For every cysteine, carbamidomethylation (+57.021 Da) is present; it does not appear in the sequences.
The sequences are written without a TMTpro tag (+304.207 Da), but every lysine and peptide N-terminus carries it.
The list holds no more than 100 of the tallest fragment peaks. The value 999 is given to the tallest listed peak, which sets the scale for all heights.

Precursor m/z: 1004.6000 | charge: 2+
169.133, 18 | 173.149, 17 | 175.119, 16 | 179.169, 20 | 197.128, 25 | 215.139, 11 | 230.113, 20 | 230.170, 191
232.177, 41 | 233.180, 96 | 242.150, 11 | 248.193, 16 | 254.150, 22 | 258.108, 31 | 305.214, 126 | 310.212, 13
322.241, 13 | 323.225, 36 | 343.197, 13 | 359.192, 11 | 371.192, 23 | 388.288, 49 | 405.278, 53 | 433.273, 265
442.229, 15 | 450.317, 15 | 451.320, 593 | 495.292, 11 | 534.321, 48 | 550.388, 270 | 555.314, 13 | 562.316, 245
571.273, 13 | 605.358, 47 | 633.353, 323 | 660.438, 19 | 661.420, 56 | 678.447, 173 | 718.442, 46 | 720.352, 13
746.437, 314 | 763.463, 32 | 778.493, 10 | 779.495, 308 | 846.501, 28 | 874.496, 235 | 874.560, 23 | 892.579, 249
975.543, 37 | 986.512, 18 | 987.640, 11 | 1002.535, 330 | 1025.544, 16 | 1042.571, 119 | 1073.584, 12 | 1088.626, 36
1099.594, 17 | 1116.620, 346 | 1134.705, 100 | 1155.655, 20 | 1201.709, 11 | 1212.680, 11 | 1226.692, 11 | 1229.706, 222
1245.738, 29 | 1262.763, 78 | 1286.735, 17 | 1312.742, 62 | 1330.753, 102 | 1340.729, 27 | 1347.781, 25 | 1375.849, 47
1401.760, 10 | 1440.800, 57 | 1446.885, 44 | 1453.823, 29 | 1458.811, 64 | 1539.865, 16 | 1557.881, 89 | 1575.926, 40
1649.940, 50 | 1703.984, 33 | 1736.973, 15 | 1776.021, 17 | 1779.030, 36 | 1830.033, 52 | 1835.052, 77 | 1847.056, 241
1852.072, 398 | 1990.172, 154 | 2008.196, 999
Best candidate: QEALQEILTQVK
ID confidence: very strong
Modified residues: only the fixed ones
Monoisotopic mass: 2007.1861 Da
Intensity explained: 71%
Backbone bonds with an ion: 10 of 11
Source protein: Xin actin-binding repeat-containing protein 1-like (LOC103065898, A0A9F5MTW9)
Position in protein: 2104-2115
Species: Python bivittatus
Precursor neutral mass: 2007.185 Da
Peak annotations:
mz,ion
451.320,y_1 +K
550.388,y_2 +V
678.447,y_3 +Q
779.495,y_4 +T
892.579,y_5 +L
1134.705,y_7 +EI
1262.763,y_8 +Q
1375.849,y_9 +L
1446.885,y_10 +A
1575.926,y_11 +E
433.273,b_1 +Q
562.316,b_2 +E
633.353,b_3 +A
746.437,b_4 +L
874.496,b_5 +Q
1116.620,b_7 +EI
1229.706,b_8 +L
1330.753,b_9 +T
1458.811,b_10 +Q
1557.881,b_11 +V
660.438,y_3-H2O
661.420,y_3-NH3
874.560,y_5-H2O
1245.738,y_8-NH3
986.512,b_6-NH3
1099.594,b_7-NH3
1212.680,b_8-NH3
1312.742,b_9-H2O
1440.800,b_10-H2O
1539.865,b_11-H2O
405.278,a_1
534.321,a_2
605.358,a_3
718.442,a_4
846.501,a_5
1088.626,a_7
1201.709,a_8
2008.196,precursor
197.128,internal LT-H2O
215.139,internal LT
230.113,internal TQ
242.150,internal LQ
258.108,internal QE
343.197,internal LTQ
371.192,internal LQE
442.229,internal EALQ
305.214,cleaved tag

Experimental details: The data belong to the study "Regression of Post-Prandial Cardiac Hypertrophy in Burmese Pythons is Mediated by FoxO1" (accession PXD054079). Sampled organism(s): Python bivittatus. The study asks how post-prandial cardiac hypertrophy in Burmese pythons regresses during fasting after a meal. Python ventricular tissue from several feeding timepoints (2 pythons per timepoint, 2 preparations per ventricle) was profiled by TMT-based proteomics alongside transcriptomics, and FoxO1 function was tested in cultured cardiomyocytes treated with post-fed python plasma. The sample: material: heart ventricle tissue; mixed: pooled feeding timepoints (TMT multiplex). Digestion: trypsin. Spectrometer: Q Exactive HF-X. Where isotope peaks gave a fragment's charge, it was converted to its singly charged m/z.